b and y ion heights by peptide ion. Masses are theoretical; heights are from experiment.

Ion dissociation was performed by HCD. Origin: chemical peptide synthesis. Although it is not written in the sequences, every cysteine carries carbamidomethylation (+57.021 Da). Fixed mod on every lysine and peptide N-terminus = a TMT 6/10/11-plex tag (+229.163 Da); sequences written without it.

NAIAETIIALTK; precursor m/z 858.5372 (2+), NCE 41
344.213 649 b1
376.276 410 y1
415.250 999 b2
477.323 400 y2
528.334 609 b3
590.407 260 y3
599.371 350 b4
661.445 320 y4
728.414 400 b5
774.529 180 y5
829.462 420 b6
887.613 60 y6
942.546 190 b7
988.660 60 y7
1055.630 120 b8
1117.703 40 y8
1126.667 70 b9
1188.740 60 y9
1239.751 10 b10
1301.824 10 y10

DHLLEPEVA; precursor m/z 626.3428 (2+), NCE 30
189.123 120 y2
318.166 20 y3
345.197 60 b1
354.716 140 b4²⁺
415.219 440 y4
419.237 559 b5²⁺
467.763 250 b6²⁺
482.256 140 b2
532.285 859 b7²⁺
544.261 20 y5
581.819 150 b8²⁺
595.340 280 b3
708.424 340 b4
837.467 999 b5
1063.562 100 b7

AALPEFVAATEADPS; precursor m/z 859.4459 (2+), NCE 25
203.103 999 y2
318.130 130 y3
372.244 10 b2
389.167 20 y4
485.328 130 b3
518.209 10 y5
619.257 20 y6
690.294 10 y7
711.424 50 b5
761.331 20 y8
858.492 160 b6
957.561 210 b7
1028.598 140 b8
1099.635 120 b9
1329.725 30 b11
1400.762 40 b12
1515.789 220 b13

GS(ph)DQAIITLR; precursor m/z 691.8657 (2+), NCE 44
175.119 999 y1
287.192 200 b1
288.203 160 y2
389.251 140 y3
454.190 20 b2
502.335 100 y4
569.217 60 b3
615.419 80 y5
686.456 60 y6
697.276 110 b4
768.313 130 b5
814.515 260 y7
881.397 30 b6
929.541 30 y8

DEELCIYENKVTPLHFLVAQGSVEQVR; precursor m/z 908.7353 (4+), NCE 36
175.119 319 y1
274.187 21 y2
345.197 85 b1
402.246 64 y3
474.240 64 b2
531.289 64 y4
603.282 85 b3
630.357 64 y5
716.366 149 b4
717.389 128 y6
735.397 21 y13²⁺
767.405 701 b15³⁺
774.410 531 y7
816.428 425 b16³⁺
827.466 21 y20³⁺
840.465 42 y15²⁺
854.122 213 b17³⁺
876.397 191 b5
876.948 510 b10²⁺
881.820 42 y21³⁺
902.469 553 y8
926.482 404 b11²⁺
953.510 64 b20³⁺
972.517 42 b21³⁺
973.506 914 y9
977.006 744 b12²⁺
989.481 234 b6
1025.532 85 b13²⁺
1034.551 42 b23³⁺
1072.575 723 y10
1082.074 999 b14²⁺
1150.604 106 b15²⁺
1152.544 64 b7
1185.659 468 y11
1281.587 64 b8
1332.727 276 y12

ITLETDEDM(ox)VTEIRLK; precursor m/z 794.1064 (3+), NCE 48
343.254 999 b1
376.276 999 y1
379.776 389 y4²⁺
444.302 943 b2
489.360 555 y2
557.386 389 b3
686.429 389 b4
758.545 166 y4
787.476 55 b5
887.588 55 y5
902.503 278 b6
1146.573 166 b8

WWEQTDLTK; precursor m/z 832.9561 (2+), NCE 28
416.250 999 b1
590.407 999 y3
731.371 500 b3
1075.505 500 b6
1249.663 500 y8

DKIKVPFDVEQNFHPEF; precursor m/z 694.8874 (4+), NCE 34
166.086 30 y1
295.129 80 y2
345.197 90 b1
351.731 20 b2²⁺
391.604 120 b4³⁺
392.182 699 y3
408.273 10 b3²⁺
424.627 170 b5³⁺
456.978 20 b6³⁺
506.000 70 b7³⁺
529.241 50 y4
544.343 999 b8³⁺
577.365 210 b9³⁺
586.902 100 b4²⁺
620.380 320 b10³⁺
636.436 220 b5²⁺
663.066 490 b11³⁺
701.080 629 b12³⁺
702.455 10 b2
750.103 130 b13³⁺
758.497 50 b7²⁺
795.789 60 b14³⁺
816.010 310 b8²⁺
865.545 100 b9²⁺
930.066 190 b10²⁺
994.095 130 b11²⁺
1051.117 260 b12²⁺
1124.651 90 b13²⁺
1146.521 10 y9
1261.548 10 y10
1271.865 30 b5

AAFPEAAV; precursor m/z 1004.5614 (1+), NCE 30
301.207 100 b1
372.244 240 b2
486.256 140 y5
519.313 999 b3
616.366 20 b4
633.324 80 y6
704.361 10 y7
745.408 210 b5
816.445 300 b6
887.482 320 b7

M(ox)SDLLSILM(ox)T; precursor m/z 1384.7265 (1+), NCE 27
377.206 60 b1
380.185 20 y3
464.238 50 b2
579.265 280 b3
692.349 240 b4
693.385 30 y6
805.433 769 b5
806.469 30 y7
892.465 559 b6
1005.549 869 b7
1118.633 999 b8
1265.668 539 b9